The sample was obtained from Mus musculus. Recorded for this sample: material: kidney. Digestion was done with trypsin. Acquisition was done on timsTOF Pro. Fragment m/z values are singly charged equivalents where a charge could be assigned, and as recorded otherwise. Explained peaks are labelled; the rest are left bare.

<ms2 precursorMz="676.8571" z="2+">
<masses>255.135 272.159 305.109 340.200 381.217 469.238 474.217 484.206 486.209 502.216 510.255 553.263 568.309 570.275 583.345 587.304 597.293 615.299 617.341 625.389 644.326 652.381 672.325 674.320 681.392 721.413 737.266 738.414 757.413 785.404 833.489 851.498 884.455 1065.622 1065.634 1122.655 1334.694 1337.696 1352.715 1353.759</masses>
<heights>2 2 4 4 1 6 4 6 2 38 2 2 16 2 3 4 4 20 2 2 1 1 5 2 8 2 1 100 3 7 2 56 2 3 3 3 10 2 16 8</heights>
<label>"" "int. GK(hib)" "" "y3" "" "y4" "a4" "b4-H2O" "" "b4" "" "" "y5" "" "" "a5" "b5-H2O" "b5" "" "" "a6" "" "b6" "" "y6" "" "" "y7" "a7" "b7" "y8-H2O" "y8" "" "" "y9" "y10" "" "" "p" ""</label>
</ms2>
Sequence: DDGK(hib)IGIVELAH (fairly high, 90%)
Modifications: hydroxyisobutyrylation on K4 | Formula: C59H97N15O21 | Error: +1.0 ppm | Share of listed intensity explained: 86% | Bond coverage: 8 of 11 | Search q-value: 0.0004 | Protein: Calbindin (Calb1, P12658) | Residues: 69-80 | Specificity: one end was not made by the enzyme